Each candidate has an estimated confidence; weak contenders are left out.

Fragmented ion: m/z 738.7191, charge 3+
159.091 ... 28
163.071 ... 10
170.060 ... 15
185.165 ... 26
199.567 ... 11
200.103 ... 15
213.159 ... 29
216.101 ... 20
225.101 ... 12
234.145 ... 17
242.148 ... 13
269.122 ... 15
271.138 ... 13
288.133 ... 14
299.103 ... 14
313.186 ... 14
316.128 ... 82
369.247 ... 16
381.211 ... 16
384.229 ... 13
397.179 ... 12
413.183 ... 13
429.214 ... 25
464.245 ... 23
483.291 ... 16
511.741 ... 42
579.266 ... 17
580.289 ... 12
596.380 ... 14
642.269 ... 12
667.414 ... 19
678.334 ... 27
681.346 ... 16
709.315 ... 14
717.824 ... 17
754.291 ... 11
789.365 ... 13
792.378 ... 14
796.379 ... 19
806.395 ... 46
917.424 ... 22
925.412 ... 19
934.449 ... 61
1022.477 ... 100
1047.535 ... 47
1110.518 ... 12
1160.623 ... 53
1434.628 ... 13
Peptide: VLAQALLAPGNGSPEDTAQFSK (fairly confident, 90%)
PTMs: none
Chemical formula: C97H156N26O33
Monoisotopic mass: 2213.1328 Da
Cleavages seen: 10 of 21
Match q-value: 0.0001
Source protein: 6-phosphogluconolactonase (ASPBRDRAFT_52938, A0A1L9UTU5)
Taxon: Aspergillus brasiliensis
Fragment annotation: y(2) +SK (234.145), y(3) +F (381.211), y(6) +TAQ (681.346), y(7) +D (796.379), y(8) +E (925.412), y(9) +P (1022.477), y(9)++ (511.741), y(14) (1434.628), y(14)++ (717.824), b(2) +VL (213.159), b(5) +AQA (483.291), b(6) +L (596.380), y(14)-NH3++ (709.315), a(2) (185.165), int(PGN) (269.122), int(AQA) (271.138), int(LAQ) (313.186), int(ALLA) (369.247), int(PEDTAQ) (642.269)
Further peaks fit a co-eluting peptide: WELLQQVDTSTR (2+), giving b(2) (316.128), b(3) (429.214), y(4) (464.245), y(5) (579.266), y(6) (678.334), y(7) (806.395), y(8) (934.449), y(9) (1047.535), y(10) (1160.623)

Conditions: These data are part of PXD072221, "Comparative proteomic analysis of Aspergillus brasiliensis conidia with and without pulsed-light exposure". The material is from Aspergillus brasiliensis CBS 101740. Experimental condition: strain: CBS 101740; material: conidia; treatment: untreated control; dose: 0 J/cm2. The protease used was trypsin. MS instrument: Q Exactive HF.